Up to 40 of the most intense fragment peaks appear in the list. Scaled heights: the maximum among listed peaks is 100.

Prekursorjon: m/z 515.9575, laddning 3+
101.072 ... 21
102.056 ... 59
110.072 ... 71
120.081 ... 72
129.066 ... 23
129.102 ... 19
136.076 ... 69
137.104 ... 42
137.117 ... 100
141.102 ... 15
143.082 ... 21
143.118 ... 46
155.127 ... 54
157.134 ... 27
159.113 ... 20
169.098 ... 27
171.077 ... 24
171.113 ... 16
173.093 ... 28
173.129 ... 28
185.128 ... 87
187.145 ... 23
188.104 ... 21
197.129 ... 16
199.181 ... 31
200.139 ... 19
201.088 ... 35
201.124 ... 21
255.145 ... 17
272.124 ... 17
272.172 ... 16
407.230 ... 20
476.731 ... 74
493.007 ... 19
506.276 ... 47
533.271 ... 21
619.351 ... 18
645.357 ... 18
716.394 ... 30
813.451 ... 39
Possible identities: not identified

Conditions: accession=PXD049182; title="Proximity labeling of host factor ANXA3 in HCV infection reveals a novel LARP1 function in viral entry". Sample conditions: organism: Homo sapiens; hepatitis C virus; strain: Huh7.5; material: cell lysate streptavidin pull-down; extract: biotinylated proteins, streptavidin enrichment, in-gel trypsin digest. The proteins had been digested by trypsin. The spectra come from Q Exactive, and fragmentation was by HCD.